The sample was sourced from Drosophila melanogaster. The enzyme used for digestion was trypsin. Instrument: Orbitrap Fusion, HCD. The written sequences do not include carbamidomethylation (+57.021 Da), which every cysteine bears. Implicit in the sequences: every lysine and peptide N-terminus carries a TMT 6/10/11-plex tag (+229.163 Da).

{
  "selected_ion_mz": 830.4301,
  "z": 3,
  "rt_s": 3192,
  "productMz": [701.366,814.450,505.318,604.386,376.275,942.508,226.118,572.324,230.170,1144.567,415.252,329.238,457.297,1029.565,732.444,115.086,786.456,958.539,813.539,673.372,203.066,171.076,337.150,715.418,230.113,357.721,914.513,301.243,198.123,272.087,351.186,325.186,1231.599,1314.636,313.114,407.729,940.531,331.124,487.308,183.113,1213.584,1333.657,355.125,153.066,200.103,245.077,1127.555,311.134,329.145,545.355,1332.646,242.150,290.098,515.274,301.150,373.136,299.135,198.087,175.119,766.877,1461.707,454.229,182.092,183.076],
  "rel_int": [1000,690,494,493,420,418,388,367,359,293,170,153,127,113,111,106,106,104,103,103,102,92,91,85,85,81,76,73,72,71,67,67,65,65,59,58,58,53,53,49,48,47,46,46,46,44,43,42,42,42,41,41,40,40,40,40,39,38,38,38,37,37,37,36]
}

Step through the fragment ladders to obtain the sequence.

The precursor m/z of 830.4301 at charge 3+ translates to a neutral mass of 2488.268 Da.

Beginning at water plus a proton (19.018), read the y ions from the C-terminus:
y1 376.275: +357.257 = K(+229.16)
y2 505.318: +129.043 = E
y3 604.386: +99.068 = V
y4 732.444: +128.058 = Q
y6 958.539: +226.095 = maybe E + P; order not shown
Beyond the last y ion, up to the whole peptide (MH+): 1530.74 = a stretch of undetermined residues

Here is the b series, read from the N-terminus and starting from a proton (1.007):
b1 329.238: +328.231 = V with the terminal +229.16
b2 457.297: +128.059 = Q
b3 572.324: +115.027 = D
b4 701.366: +129.042 = E
b5 814.450: +113.084 = L/I
b6 942.508: +128.058 = Q
b8 1144.567: +202.059 = maybe A + M, or D + S; order not shown
b9 1231.599: +87.032 = S
b10 1332.646: +101.047 = T

The complement of y 958.539 lies 199.10 from b 1332.646: maybe A + Q; order not shown

Sequence with mass gaps: VQDELQ[202.059 Da]ST[199.10 Da][226.095 Da]QVEK. I and L are not distinguished.

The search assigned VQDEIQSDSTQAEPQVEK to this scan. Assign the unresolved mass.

SD accounts for the 202.059 gap (calc. 202.059).
QA accounts for the 199.10 gap (calc. 199.096).
EP accounts for the 226.095 gap (calc. 226.095).
Its calculated mass is 2488.270 Da, and the precursor gives 2488.268.

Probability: 99%
Peak identities:
PQ-CO internal: 198.123
QA internal: 200.103
SD internal: 203.066
PQ internal: 226.118
TQ internal: 230.113
cleaved tag: 230.170
IQ internal: 242.150
DE internal: 245.077
SDS-H2O internal: 272.087
SDS internal: 290.098
TQA internal: 301.150
a1+: 301.243
QAE-H2O internal: 311.134
QSD-H2O internal: 313.114
PQV internal: 325.186
QAE internal: 329.145
b1+: 329.238
QSD internal: 331.124
QDE-H2O internal: 355.125
y4-H2O++: 357.721
QDE internal: 373.136
y1+: 376.275
y5++: 415.252
EPQV internal: 454.229
b2+: 457.297
y2-H2O+: 487.308
y2+: 505.318
b3+: 572.324
y3+: 604.386
a4+: 673.372
b4+: 701.366
y4-NH3+: 715.418
y4+: 732.444
a5+: 786.456
b5+: 814.450
a6+: 914.513
y6-H2O+: 940.531
b6+: 942.508
y6+: 958.539
b8+: 1144.567
b9-H2O+: 1213.584
b9+: 1231.599
b10-H2O+: 1314.636
b10+: 1332.646
b10+ iso1: 1333.657